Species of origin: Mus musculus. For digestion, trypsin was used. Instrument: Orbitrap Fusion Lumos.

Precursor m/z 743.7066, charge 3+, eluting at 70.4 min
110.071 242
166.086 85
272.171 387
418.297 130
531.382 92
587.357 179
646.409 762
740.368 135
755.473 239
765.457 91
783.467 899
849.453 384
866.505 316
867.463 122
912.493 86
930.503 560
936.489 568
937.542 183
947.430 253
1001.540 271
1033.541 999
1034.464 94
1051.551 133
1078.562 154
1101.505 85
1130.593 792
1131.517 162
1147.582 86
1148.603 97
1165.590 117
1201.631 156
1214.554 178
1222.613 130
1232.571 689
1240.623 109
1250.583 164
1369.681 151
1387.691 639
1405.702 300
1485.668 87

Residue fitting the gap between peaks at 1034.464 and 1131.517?
Observed difference: 97.053. Matching residue: proline (P). Residue mass: 97.053.

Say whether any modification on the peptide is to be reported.
Yes, this peptide has a TMTpro tag on the N-terminus, oxidation on M5 and phosphorylation on S15.

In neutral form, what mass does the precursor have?
It is 2228.098 Da, since (m/z − 1.00728) × 3 gives that value.

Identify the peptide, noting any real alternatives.
[TMTpro]-LLDHM[Oxidation]APPPVAEQAS[Phospho]PR
P(correct): 0.99

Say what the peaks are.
{"272.171": "y2", "1034.464": "y9", "1131.517": "y10", "418.297": "b1", "531.382": "b2", "646.409": "b3", "783.467": "b4", "930.503": "b5", "1001.540": "b6", "740.368": "y7-98", "936.489": "y9-98", "1033.541": "y10-98", "1130.593": "y11-98", "1201.631": "y12-98", "765.457": "b4-18", "866.505": "b5-64", "912.493": "b5-18", "937.542": "b6-64", "755.473": "a4", "110.071": "imm(H)"}

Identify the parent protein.
Protein sprouty homolog 4 (Spry4, Q9WTP2), residues 112 to 128.

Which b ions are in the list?
b1, b2, b3, b4, b5 and b6.

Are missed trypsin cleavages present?
It has none.